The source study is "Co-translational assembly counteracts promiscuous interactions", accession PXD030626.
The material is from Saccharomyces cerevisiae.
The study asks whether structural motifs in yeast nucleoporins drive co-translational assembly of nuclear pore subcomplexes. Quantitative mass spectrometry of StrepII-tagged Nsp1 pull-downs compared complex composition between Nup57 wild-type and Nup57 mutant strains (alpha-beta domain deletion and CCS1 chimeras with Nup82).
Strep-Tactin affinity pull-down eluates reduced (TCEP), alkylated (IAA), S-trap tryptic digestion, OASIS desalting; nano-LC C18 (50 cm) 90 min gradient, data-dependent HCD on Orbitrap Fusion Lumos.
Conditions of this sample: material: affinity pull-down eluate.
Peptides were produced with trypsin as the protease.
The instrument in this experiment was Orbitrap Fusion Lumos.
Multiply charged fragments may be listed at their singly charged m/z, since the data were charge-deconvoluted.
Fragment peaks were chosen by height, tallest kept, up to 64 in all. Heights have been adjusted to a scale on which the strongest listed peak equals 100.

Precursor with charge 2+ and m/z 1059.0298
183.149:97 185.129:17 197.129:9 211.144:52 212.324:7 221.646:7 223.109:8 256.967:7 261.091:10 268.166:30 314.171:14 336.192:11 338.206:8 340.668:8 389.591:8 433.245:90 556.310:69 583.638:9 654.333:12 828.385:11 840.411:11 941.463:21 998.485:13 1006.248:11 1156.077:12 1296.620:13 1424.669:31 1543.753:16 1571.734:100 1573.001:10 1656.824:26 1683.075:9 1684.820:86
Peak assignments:
223.11 y2 +GF
336.19 y3 +I
433.25 y4 +P
185.13 b2 +AI
314.17 b3 +E
1424.67 b13
1571.73 b14 +F
1684.82 b15 +I
1656.82 a15
183.15 internal IP-CO
211.14 internal IP
261.09 internal EM
268.17 internal PIG
Assignment: AIEMEGLTWGAHQFIPIGF (confidence 0.90)
Calculated monoisotopic mass: 2116.0452 Da
Intensity explained: 68%
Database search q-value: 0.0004
Protein's organism: Saccharomyces cerevisiae
Order not shown by the fragments: A1-I2, M4-Q13, G18-F19